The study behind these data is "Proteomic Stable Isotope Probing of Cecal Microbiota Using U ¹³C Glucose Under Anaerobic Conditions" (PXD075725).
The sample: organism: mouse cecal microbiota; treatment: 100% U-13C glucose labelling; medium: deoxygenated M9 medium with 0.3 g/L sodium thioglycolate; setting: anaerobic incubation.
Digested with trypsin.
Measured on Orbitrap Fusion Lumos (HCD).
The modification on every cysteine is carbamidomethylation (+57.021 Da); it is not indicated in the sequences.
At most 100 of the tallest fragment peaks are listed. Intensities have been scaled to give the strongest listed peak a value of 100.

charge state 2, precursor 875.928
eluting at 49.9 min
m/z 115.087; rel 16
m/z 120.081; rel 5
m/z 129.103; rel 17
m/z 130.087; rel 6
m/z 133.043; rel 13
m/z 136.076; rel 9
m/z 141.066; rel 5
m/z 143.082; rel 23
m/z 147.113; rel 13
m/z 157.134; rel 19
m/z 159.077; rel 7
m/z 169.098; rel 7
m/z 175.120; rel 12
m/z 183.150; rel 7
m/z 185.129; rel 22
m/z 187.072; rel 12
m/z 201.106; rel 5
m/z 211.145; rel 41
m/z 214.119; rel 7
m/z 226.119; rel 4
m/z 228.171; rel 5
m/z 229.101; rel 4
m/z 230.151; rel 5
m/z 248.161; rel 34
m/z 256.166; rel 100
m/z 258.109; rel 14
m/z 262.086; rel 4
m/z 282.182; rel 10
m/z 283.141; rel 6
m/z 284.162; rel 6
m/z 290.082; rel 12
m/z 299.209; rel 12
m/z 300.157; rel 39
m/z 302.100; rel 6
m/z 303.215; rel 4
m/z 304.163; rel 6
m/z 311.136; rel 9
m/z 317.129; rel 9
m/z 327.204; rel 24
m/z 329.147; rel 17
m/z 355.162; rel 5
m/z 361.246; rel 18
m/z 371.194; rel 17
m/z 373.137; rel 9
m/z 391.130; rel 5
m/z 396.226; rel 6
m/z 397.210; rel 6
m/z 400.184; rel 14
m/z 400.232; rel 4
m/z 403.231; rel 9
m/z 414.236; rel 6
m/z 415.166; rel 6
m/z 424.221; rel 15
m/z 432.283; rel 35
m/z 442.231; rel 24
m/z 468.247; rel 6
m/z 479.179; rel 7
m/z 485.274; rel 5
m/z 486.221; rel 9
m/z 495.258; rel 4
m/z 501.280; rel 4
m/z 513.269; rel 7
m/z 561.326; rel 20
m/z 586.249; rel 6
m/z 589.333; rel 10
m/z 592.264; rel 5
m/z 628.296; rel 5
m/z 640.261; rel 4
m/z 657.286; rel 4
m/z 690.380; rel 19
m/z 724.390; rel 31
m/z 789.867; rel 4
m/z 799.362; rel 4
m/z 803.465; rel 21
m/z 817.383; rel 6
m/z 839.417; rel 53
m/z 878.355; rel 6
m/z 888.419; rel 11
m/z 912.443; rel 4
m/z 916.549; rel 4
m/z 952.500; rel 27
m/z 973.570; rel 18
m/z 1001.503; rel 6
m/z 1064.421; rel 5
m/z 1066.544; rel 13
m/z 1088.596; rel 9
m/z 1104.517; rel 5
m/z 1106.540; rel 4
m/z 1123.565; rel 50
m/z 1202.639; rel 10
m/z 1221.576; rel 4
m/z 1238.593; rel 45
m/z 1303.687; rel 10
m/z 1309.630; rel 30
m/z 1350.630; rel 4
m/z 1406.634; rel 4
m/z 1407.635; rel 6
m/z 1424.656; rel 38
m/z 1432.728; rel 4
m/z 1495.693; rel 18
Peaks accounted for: 147.113 [y1+ +K], 248.161 [y2+ +T], 361.246 [y3+ +L], 432.283 [y4+ +A], 561.326 [y5+ +E], 724.390 [y6+ +Y], 839.417 [y7+ +D], 952.500 [y8+ +I], 1066.544 [y9+ +N], 1123.565 [y10+ +G], 1238.593 [y11+ +D], 1309.630 [y12+ +A], 1424.656 [y13+ +D], 1495.693 [y14+ +A], 143.082 [b2+ +AA], 256.166 [b3+ +L], 327.204 [b4+ +A], 442.231 [b5+ +D], 513.269 [b6+ +A], 628.296 [b7+ +D], 799.362 [b9+ +GN], 912.443 [b10+ +I], 129.103 [y1-H2O+], 130.087 [y1-NH3+], 230.151 [y2-H2O+], 1106.540 [y10-NH3+], 1221.576 [y11-NH3+], 1407.635 [y13-NH3+], 424.221 [b5-H2O+], 495.258 [b6-H2O+], 115.087 [a2+], 228.171 [a3+], 299.209 [a4+], 414.236 [a5+], 485.274 [a6+], 157.134 [internal AL-CO], 159.077 [internal AD-CO], 185.129 [internal AL], 187.072 [internal AD], 258.109 [internal ADA], 300.157 [internal LAD], 302.100 [internal DAD], 371.194 [internal ALAD], 373.137 [internal ADAD], 400.184 [internal DGNI], 479.179 [internal DYEA], 136.076 [Imm-Y]
Sequence: AALADADGNIDYEALTK
ID confidence: very high, 99%
Modifications: none; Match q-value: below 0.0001; Neutral mass: 1749.841 Da